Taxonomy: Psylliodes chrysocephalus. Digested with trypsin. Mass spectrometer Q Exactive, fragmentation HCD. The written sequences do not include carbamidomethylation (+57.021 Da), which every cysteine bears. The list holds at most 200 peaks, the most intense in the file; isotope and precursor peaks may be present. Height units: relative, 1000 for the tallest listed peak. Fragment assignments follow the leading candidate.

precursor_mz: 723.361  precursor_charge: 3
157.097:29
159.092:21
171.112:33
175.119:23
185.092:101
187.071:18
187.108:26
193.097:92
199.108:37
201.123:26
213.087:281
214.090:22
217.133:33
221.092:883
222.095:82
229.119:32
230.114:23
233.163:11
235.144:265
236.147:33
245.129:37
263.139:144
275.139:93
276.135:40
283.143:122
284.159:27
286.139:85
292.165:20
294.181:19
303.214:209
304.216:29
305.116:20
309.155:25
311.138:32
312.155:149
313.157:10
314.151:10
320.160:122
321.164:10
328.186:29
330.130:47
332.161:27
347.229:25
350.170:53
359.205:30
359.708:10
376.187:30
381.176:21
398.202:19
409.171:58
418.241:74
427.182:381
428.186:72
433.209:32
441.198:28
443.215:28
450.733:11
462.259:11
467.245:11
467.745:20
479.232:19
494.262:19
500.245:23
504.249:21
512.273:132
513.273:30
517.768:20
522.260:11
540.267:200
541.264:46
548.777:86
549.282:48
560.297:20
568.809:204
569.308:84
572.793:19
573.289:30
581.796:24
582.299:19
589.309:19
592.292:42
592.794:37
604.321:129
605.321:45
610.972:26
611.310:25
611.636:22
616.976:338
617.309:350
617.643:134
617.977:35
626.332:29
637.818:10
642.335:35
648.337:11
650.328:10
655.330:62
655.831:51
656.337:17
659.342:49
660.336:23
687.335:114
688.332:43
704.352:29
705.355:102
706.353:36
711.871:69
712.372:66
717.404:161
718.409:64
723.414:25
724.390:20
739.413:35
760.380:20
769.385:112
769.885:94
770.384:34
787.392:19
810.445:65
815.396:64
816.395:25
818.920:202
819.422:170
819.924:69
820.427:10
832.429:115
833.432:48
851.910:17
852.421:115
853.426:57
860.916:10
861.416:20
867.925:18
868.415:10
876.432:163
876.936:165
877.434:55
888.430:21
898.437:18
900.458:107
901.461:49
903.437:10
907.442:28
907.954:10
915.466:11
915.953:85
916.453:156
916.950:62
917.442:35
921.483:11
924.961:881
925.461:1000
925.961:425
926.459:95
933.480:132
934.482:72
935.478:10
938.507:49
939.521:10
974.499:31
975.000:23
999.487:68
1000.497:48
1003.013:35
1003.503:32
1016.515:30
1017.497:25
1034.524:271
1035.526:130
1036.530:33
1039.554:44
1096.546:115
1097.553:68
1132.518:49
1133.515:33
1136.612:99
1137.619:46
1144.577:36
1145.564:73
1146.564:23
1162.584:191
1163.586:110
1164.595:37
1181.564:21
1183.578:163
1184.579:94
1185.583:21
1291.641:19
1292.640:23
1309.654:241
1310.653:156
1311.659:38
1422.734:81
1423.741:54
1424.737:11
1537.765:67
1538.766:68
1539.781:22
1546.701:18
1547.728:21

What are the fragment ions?
ion	m/z
y2	303.214
y3	418.241
y4	604.321
y5	717.404
y5^2	359.205
y6	832.429
y7	933.480
y7^2	467.245
y8	1034.524
y8^2	517.768
y9	1162.584
y9^2	581.796
y10	1309.654
y10^2	655.330
y11	1422.734
y11^2	711.871
y12	1537.765
y12^2	769.385
y13^2	818.920
y14^2	876.432
y15^2	924.961
y15^3	616.976
y16^2	974.499
y17^2	1003.013
b2	221.092
b3	320.160
y7-H2O	915.466
y7-NH3	916.453
y8-H2O	1016.515
y8-NH3	1017.497
y9-H2O	1144.577
y9-NH3	1145.564
y9-H2O^2	572.793
y9-NH3^2	573.289
y10-H2O	1291.641
y12-H2O^2	760.380
y14-NH3^2	867.925
y15-H2O^2	915.953
b14-NH3	1547.728
a2	193.097
a3	292.165
GV internal	157.097
PD-CO internal	185.092
DL-CO internal	201.123
PD internal	213.087
DL internal	229.119
QT internal	230.114
FQ internal	276.135
VPD internal	312.155
VDL internal	328.186
DVD internal	330.130
DLF internal	376.187
PDVD internal	427.182
DVDL internal	443.215
DLFQ internal	504.249
PDVDL internal	540.267
PDVDLF internal	687.335
Imm-W	159.092
PD internal+i	214.090
b2+i	222.095
y2+i	304.216
VPD internal+i	313.157
b3+i	321.164
y5^2+i	359.708
PDVD internal+i	428.186
y9^2+i	582.299
y4+i	605.321
y15^3+i	617.309
y15^3+2i	617.643
y15^3+3i	617.977
y10^2+i	655.831
y10^2+2i	656.337
y11^2+i	712.372
y5+i	718.409
y12^2+i	769.885
y12^2+2i	770.384
y13^2+i	819.422
y13^2+2i	819.924
y13^2+3i	820.427
y6+i	833.432
y14^2+i	876.936
y14^2+2i	877.434
y15^2+i	925.461
y15^2+2i	925.961
y15^2+3i	926.459
y7+i	934.482
y7+2i	935.478
y16^2+i	975.000
y8+i	1035.526
y8+2i	1036.530
y9-NH3+i	1146.564
y9+i	1163.586
y9+2i	1164.595
y10-H2O+i	1292.640
y10+i	1310.653
y10+2i	1311.659
y11+i	1423.741
y11+2i	1424.737
y12+i	1538.766
y12+2i	1539.781

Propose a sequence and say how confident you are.
1. YGVPDVDLFQTTDLWDRK - 0.99